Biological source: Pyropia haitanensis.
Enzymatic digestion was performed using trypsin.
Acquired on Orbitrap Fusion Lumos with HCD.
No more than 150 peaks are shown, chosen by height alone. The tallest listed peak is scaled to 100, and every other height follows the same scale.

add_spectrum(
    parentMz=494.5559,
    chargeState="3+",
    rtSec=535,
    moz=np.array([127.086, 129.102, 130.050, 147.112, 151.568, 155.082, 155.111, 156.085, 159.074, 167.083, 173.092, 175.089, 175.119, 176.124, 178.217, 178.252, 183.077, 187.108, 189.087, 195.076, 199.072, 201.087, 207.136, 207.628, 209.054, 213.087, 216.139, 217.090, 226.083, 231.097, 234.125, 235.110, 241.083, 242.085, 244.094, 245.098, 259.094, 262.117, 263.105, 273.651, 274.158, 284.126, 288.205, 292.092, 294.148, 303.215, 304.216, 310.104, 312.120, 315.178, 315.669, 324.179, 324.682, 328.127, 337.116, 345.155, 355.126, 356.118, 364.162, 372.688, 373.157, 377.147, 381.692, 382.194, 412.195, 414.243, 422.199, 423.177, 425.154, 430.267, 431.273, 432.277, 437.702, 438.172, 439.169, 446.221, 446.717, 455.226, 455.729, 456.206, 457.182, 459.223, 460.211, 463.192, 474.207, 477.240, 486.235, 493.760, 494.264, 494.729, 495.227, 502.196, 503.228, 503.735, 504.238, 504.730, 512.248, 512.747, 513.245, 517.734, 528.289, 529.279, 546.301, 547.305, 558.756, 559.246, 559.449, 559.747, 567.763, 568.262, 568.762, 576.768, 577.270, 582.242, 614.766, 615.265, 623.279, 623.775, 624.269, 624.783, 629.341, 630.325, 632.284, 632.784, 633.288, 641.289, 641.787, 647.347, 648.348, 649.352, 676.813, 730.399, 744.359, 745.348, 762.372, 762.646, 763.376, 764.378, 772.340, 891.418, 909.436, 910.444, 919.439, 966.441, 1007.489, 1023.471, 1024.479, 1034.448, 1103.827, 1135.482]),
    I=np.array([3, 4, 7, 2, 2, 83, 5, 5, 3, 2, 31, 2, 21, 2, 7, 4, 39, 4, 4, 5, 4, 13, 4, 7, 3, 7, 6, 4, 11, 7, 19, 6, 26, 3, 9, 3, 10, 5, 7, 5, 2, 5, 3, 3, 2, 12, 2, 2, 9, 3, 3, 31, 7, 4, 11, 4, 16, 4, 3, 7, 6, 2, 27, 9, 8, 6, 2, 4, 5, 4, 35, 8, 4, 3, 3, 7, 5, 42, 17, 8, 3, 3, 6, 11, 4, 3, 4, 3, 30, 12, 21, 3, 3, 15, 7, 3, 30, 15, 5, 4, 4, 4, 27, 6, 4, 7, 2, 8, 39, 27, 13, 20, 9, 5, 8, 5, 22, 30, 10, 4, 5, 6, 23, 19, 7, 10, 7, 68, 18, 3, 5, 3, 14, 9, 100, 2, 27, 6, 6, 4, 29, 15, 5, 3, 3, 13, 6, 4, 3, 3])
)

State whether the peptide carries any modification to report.
None.

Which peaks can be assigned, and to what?
173.092 is a2+; 175.119 is y1+; 176.124 is y1+ isotope; 183.077 is b2-H2O+; 201.087 is b2+; 207.628 is y3-NH3++; 216.139 is y3++; 226.083 is int. EN-H2O; 231.097 is int. EE-CO; 234.125 is int. NF-CO; 235.110 is int. FD-CO; 241.083 is int. EE-H2O; 242.085 is int. EE-H2O isotope; 244.094 is int. EN; 245.098 is int. EN isotope; 259.094 is int. EE; 262.117 is int. NF; 263.105 is int. FD; 273.651 is y4++; 303.215 is y2+; 304.216 is y2+ isotope; 312.120 is b3-H2O+; 315.669 is y5-NH3++; 324.179 is y5++; 324.682 is y5++ isotope; 372.688 is y6-H2O++; 377.147 is int. NFD; 381.692 is y6++; 382.194 is y6++ isotope; 414.243 is y3-NH3+; 431.273 is y3+; 432.277 is y3+ isotope; 446.221 is y7-H2O++; 446.717 is y7-NH3++; 455.226 is y7++; 455.729 is y7++ isotope; 503.735 is y8-NH3++; 504.238 is y8-NH3++ isotope; 512.248 is y8++; 512.747 is y8++ isotope; 513.245 is y8++ 2nd isotope; 528.289 is y4-H2O+; 529.279 is y4-NH3+; 546.301 is y4+; 547.305 is y4+ isotope; 567.763 is y9-H2O++; 568.262 is y9-H2O++ isotope; 568.762 is y9-H2O++ 2nd isotope; 576.768 is y9++; 577.270 is y9++ isotope; 629.341 is y5-H2O+; 630.325 is y5-NH3+; 632.284 is y10-H2O++; 632.784 is y10-H2O++ isotope; 633.288 is y10-H2O++ 2nd isotope; 641.289 is y10++; 641.787 is y10++ isotope; 647.347 is y5+; 648.348 is y5+ isotope; 649.352 is y5+ 2nd isotope; 676.813 is y11++; 744.359 is y6-H2O+; 745.348 is y6-NH3+; 762.372 is y6+; 763.376 is y6+ isotope; 764.378 is y6+ 2nd isotope; 909.436 is y7+; 910.444 is y7+ isotope; 1023.471 is y8+; 1024.479 is y8+ isotope

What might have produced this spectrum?
1) EAEENFDTDQKR - 99%

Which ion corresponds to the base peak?
The peak at m/z 762.372 is the ion y6+, which here means the last 6 residues (DTDQKR), charge 1+.

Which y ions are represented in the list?
y1, y2, y3, y4, y5, y6, y7, y8, y9, y10 and y11.